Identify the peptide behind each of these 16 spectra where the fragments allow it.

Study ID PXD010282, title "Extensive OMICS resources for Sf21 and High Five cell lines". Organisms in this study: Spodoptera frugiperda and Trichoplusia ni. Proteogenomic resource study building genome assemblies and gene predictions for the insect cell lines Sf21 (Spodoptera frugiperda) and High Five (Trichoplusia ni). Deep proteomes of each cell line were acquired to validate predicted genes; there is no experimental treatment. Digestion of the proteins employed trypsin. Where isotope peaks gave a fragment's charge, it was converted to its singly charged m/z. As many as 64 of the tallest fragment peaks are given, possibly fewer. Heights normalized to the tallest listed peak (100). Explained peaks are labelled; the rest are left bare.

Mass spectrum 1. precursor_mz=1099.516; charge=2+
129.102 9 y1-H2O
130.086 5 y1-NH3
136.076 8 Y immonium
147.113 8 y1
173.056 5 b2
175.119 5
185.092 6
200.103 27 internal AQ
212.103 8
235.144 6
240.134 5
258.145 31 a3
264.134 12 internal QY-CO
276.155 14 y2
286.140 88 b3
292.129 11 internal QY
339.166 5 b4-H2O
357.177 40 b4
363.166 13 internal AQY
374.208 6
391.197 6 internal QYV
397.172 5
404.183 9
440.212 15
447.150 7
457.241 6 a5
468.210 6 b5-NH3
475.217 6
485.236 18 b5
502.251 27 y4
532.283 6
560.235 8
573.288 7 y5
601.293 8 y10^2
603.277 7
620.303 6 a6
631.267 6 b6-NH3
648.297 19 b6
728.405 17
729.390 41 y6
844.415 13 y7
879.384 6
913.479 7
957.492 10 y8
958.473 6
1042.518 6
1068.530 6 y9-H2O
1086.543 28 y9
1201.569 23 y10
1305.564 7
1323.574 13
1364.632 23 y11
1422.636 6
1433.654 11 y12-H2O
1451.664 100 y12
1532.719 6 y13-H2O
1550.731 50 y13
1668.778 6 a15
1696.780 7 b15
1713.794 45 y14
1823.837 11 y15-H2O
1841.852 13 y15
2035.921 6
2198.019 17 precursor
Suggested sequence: DGLAQYVSYDEIDRAPEEK 99%
Calculated monoisotopic mass: 2197.0175 Da; Cleavages seen: 16 of 18; Precursor neutral mass: 2197.017 Da

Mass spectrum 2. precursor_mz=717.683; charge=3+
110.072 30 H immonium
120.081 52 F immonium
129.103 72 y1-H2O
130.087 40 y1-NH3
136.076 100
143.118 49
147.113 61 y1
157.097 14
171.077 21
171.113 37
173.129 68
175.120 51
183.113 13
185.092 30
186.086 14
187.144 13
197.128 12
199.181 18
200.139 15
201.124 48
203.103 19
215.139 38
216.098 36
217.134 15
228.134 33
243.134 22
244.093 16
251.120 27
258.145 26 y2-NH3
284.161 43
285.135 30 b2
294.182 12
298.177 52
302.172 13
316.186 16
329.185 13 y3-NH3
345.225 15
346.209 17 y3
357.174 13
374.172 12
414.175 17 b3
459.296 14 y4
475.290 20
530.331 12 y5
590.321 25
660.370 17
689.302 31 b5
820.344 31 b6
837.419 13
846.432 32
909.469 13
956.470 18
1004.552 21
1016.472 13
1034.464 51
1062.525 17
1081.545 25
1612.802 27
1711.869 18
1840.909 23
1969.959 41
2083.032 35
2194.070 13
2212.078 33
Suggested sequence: FHEFQMLANENM(+15.99)LALAQK 85%
Calculated monoisotopic mass: 2150.0289 Da; Cleavages seen: 8 of 17; Organism: Spodoptera frugiperda; Precursor neutral mass: 2150.027 Da

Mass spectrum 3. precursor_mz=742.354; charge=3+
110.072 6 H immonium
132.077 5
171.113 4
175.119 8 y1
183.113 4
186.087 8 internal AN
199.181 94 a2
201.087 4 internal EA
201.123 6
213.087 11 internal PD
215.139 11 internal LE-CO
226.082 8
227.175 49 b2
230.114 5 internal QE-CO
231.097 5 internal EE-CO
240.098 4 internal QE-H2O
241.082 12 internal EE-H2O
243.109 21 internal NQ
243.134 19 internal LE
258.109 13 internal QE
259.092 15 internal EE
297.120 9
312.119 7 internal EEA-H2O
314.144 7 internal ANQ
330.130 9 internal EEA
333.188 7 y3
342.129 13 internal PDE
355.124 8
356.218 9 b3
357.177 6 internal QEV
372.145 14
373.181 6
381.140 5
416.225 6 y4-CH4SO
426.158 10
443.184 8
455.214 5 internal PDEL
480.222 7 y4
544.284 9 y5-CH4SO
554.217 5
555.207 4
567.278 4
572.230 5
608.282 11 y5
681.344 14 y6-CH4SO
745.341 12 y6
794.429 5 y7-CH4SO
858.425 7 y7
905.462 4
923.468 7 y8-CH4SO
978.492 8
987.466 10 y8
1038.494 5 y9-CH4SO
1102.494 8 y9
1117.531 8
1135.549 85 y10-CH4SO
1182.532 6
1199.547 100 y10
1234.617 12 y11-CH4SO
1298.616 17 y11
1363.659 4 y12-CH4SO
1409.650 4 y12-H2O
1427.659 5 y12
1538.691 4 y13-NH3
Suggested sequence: ILEEANQEVPDELHQM(+15.99)ASR 99%
Calculated monoisotopic mass: 2224.0430 Da; Cleavages seen: 13 of 18; Precursor neutral mass: 2224.040 Da

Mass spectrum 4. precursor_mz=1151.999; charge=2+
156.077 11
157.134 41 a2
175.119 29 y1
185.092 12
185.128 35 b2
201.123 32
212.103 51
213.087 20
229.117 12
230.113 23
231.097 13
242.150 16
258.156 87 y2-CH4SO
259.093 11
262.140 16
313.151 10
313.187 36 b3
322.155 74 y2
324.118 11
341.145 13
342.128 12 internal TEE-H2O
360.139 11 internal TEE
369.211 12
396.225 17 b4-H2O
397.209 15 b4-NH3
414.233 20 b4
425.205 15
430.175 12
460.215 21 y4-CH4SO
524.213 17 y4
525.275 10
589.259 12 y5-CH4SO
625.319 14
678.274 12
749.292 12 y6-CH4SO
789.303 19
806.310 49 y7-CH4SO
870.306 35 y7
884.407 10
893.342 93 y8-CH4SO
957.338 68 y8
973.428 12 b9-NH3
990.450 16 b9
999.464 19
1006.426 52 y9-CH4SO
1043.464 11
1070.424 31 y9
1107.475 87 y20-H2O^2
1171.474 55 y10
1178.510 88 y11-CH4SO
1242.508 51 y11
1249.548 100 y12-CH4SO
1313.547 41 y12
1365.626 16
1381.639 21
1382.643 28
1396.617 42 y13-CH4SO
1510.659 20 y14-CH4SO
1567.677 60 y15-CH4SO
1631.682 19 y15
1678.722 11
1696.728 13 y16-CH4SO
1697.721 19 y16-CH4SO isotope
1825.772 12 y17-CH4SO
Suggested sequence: ALQTEEGNFAATLSGC(+57.02)ESDM(+15.99)R 99%
Calculated monoisotopic mass: 2301.9842 Da; Cleavages seen: 13 of 20; Precursor neutral mass: 2301.983 Da

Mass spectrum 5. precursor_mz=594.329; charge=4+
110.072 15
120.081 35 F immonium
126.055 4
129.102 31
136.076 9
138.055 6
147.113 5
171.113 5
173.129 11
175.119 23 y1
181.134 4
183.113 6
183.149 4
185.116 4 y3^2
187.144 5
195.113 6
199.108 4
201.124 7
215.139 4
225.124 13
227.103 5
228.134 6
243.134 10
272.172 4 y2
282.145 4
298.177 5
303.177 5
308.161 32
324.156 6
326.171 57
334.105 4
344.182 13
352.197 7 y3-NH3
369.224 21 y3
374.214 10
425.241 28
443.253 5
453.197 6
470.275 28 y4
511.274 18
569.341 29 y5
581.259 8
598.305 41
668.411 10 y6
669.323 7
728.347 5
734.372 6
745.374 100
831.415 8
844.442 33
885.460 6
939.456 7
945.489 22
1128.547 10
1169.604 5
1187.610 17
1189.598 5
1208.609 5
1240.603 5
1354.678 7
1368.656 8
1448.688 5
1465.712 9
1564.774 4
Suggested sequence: KLPPPGFNFKPPEEQVVTPPR 90%
Calculated monoisotopic mass: 2373.2845 Da; Cleavages seen: 6 of 20; Precursor neutral mass: 2373.287 Da

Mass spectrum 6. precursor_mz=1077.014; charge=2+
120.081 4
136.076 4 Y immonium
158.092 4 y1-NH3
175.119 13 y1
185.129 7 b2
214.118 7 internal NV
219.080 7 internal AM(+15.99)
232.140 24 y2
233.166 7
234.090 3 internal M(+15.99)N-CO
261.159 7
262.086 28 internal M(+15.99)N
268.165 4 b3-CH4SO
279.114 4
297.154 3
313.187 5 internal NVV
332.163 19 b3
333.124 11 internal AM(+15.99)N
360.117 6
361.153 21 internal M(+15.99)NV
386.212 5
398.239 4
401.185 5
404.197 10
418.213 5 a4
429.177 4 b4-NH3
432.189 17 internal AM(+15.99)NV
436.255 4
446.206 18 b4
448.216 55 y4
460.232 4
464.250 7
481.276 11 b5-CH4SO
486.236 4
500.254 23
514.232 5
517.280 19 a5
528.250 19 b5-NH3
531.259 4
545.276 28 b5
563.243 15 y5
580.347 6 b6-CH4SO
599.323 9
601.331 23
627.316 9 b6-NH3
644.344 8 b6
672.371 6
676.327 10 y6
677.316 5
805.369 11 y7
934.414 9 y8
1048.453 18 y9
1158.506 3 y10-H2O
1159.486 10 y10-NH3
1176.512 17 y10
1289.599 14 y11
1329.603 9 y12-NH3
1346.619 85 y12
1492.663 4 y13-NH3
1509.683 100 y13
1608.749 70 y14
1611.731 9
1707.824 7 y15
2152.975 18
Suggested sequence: LAM(+15.99)NVVYGLQNEELDSEGR 99%
Calculated monoisotopic mass: 2152.0106 Da; Cleavages seen: 16 of 18; Precursor neutral mass: 2152.013 Da

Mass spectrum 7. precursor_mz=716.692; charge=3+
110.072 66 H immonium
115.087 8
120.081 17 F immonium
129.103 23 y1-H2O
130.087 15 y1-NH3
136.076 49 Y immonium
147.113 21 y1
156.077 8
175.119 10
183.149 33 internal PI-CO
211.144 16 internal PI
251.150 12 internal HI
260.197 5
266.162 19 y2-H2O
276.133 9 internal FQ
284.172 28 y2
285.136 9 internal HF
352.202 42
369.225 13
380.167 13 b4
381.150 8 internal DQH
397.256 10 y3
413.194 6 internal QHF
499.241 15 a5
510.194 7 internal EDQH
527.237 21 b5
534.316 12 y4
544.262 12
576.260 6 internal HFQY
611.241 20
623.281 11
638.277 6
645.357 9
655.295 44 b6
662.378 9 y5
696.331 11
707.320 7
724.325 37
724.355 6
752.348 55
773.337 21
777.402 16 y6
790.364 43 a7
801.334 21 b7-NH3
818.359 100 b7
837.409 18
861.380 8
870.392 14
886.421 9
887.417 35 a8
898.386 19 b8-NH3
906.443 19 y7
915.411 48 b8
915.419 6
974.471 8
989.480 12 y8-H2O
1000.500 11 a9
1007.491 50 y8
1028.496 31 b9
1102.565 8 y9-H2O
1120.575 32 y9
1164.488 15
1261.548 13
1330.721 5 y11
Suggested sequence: GGQHFQYPILTEDQHIHK 99%
Calculated monoisotopic mass: 2147.0548 Da; Cleavages seen: 14 of 17; Precursor neutral mass: 2147.054 Da

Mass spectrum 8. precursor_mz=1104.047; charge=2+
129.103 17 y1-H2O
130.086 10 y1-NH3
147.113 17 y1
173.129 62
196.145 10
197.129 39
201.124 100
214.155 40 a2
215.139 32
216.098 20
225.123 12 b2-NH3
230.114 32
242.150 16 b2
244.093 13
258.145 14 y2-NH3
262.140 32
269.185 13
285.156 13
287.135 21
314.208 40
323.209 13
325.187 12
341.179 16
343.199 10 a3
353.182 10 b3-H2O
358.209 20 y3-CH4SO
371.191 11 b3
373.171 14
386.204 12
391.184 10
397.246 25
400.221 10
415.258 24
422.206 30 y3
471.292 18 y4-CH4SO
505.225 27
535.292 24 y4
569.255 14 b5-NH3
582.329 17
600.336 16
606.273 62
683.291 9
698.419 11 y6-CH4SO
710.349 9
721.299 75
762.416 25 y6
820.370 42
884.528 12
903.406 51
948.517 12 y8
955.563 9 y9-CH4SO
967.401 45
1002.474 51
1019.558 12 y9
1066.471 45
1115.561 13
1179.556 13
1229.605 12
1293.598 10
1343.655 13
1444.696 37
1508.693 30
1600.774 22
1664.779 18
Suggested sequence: QIENTDTGTDLASVNILM(+15.99)QK 90%
Calculated monoisotopic mass: 2206.0787 Da; Cleavages seen: 8 of 19; Precursor neutral mass: 2206.079 Da

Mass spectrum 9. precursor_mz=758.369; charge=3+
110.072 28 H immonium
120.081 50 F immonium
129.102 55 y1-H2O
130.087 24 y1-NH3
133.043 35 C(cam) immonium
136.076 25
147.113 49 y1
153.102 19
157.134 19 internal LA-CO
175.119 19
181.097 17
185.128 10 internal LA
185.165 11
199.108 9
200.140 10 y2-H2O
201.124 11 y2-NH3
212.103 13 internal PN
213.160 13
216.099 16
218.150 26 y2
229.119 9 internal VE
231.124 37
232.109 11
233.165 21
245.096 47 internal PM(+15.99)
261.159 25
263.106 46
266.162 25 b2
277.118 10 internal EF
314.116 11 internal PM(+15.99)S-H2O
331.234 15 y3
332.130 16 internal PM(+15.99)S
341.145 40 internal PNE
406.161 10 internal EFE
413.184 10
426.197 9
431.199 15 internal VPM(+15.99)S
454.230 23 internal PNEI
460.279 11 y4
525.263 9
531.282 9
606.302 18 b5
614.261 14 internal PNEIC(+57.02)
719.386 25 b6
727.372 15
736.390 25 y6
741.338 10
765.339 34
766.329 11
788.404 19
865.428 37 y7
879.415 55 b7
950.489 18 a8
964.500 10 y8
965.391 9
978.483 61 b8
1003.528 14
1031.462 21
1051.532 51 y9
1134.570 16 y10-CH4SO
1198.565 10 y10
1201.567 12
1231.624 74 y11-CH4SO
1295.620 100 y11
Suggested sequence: KHPNEIC(+57.02)VPM(+15.99)SVEFEELAK 50%; or KHPNEIC(+57.02)VPM(+15.99)SVEFEEIAK 50%
Precursor neutral mass: 2272.085 Da

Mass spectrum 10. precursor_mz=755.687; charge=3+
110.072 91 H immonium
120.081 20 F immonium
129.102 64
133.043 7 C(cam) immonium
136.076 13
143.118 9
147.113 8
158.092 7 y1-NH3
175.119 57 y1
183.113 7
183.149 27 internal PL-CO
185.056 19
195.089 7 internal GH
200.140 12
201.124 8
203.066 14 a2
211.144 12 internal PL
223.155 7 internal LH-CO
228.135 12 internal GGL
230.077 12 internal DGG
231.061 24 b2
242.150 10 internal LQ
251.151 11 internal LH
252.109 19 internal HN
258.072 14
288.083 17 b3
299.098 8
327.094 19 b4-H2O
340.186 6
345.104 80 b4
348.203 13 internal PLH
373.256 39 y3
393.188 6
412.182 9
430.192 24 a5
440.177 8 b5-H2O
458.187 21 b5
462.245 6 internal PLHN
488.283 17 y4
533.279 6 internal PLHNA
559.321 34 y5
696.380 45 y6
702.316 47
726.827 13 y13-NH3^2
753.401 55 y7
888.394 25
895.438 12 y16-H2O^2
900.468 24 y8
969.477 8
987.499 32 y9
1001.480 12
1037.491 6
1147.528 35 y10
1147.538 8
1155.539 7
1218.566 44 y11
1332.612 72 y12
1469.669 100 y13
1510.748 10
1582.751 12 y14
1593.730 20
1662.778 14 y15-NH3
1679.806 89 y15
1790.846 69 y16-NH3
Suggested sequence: DDGGLQPLHNAC(+57.02)SFGHADVVR 99%
Calculated monoisotopic mass: 2264.0393 Da; Cleavages seen: 18 of 20; Precursor neutral mass: 2264.039 Da

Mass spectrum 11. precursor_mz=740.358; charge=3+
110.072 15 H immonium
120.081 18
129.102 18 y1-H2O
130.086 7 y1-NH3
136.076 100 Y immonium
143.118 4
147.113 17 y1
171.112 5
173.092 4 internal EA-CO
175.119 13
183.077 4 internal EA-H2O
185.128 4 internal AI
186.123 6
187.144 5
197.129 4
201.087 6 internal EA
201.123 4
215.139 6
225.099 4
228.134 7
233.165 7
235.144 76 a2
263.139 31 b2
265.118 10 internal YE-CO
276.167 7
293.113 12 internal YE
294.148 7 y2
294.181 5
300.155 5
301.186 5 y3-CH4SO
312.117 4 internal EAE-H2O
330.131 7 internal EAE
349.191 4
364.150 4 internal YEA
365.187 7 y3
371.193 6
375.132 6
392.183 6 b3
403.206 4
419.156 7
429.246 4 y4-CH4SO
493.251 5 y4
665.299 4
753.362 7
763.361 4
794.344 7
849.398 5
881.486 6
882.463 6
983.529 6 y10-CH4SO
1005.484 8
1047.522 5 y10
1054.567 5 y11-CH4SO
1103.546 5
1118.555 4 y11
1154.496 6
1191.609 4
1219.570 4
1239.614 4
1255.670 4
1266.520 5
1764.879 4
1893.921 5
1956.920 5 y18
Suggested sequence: VYEAEIMQHAGAQNAIQAM(+15.99)K 90%
Calculated monoisotopic mass: 2218.0511 Da; Cleavages seen: 8 of 19; Precursor neutral mass: 2218.052 Da

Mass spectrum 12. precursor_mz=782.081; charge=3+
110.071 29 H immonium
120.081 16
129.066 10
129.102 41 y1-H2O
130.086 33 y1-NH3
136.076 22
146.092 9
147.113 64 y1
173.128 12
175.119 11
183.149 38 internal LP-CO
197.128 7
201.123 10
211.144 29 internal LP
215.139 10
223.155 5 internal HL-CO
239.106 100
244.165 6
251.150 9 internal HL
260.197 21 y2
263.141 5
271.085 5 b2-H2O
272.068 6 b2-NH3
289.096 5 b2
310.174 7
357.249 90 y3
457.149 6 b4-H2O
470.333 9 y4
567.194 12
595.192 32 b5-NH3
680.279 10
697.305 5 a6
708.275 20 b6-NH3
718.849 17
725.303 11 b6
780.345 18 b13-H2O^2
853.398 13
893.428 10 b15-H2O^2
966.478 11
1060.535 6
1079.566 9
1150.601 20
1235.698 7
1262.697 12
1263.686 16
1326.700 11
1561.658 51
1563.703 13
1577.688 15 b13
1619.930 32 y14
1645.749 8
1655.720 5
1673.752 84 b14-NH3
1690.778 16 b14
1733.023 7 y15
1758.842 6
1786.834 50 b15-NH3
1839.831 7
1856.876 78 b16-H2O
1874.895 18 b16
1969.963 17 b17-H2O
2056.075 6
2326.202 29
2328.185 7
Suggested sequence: QC(+57.02)GEHLPLRPC(+57.02)NDIIALPLK 90%
Calculated monoisotopic mass: 2343.2191 Da; Cleavages seen: 9 of 19; Organism: Spodoptera frugiperda; Precursor neutral mass: 2343.221 Da

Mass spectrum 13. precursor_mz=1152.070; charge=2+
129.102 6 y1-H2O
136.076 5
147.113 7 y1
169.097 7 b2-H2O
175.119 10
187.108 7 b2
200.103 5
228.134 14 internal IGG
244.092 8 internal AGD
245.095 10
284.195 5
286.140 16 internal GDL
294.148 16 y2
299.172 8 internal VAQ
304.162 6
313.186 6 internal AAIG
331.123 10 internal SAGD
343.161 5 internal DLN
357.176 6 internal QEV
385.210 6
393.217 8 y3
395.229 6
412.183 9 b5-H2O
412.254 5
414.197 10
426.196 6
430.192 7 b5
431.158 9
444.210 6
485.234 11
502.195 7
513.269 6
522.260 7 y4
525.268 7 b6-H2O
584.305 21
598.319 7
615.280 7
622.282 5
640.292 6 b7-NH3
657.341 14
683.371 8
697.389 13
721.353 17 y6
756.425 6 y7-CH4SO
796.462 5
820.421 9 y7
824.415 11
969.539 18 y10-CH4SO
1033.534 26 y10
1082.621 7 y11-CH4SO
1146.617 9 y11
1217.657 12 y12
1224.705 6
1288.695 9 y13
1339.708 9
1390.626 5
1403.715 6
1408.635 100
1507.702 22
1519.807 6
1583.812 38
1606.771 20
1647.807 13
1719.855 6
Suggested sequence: VSAGDLNPM(+15.99)NAAIGGVVAQEVM(+15.99)K 99%
Calculated monoisotopic mass: 2302.1297 Da; Cleavages seen: 12 of 22; Organism: Spodoptera frugiperda; Precursor neutral mass: 2302.125 Da

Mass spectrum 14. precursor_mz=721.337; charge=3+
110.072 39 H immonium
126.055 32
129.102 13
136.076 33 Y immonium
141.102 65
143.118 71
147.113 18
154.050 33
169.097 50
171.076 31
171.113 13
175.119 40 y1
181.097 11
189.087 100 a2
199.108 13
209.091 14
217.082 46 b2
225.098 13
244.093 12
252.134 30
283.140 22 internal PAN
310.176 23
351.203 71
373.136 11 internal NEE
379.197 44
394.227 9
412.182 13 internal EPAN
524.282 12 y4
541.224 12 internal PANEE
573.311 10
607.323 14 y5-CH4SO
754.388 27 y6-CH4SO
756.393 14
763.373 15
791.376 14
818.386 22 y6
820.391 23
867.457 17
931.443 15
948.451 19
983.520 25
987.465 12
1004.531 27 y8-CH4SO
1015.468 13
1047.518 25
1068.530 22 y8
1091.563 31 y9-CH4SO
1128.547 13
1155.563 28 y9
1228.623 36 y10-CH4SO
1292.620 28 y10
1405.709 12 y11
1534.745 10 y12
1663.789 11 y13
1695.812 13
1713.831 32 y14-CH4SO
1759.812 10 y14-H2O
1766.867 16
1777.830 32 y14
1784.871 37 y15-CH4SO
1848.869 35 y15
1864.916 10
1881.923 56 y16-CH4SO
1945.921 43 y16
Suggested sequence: SEPANEELHSHLFM(+15.99)SYVR 99%
Calculated monoisotopic mass: 2160.9899 Da; Cleavages seen: 12 of 17; Precursor neutral mass: 2160.989 Da

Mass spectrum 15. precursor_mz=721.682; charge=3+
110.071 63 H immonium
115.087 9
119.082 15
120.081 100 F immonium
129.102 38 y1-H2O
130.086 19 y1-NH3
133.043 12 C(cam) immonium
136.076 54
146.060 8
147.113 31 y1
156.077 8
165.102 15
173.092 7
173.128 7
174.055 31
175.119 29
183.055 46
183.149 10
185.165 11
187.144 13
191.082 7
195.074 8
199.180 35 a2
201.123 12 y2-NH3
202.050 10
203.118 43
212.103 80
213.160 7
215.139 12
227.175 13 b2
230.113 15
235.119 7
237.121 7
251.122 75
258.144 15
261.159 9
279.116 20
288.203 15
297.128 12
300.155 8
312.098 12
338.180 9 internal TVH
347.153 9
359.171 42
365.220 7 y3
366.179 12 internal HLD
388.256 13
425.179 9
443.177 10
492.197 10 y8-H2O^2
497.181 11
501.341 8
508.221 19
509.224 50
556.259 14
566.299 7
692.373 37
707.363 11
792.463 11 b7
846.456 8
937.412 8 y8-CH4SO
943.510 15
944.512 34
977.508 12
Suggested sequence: ILTVHLDPC(+57.02)LDDC(+57.02)VM(+15.99)FAK 60%
Precursor neutral mass: 2162.024 Da

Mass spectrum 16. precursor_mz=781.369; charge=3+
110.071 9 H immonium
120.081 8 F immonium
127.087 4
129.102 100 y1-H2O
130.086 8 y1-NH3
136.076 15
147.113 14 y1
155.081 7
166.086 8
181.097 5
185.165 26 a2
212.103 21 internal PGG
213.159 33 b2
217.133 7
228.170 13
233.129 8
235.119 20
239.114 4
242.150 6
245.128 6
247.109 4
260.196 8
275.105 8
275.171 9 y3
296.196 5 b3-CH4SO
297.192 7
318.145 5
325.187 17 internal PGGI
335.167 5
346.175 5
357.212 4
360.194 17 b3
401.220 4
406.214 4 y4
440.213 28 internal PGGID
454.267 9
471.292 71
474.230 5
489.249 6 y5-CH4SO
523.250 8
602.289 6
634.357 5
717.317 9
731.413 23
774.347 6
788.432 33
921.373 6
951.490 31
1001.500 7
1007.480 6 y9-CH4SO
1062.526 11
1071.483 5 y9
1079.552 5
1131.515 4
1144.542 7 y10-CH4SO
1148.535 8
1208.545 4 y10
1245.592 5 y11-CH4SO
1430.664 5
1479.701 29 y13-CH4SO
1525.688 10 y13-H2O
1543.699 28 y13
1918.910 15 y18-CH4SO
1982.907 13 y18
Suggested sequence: LVM(+15.99)PGGIDPHTHFELEM(+15.99)MGAK 80%; or LVM(+15.99)PGGIDPHTHFELEMM(+15.99)GAK 5%
Precursor neutral mass: 2341.085 Da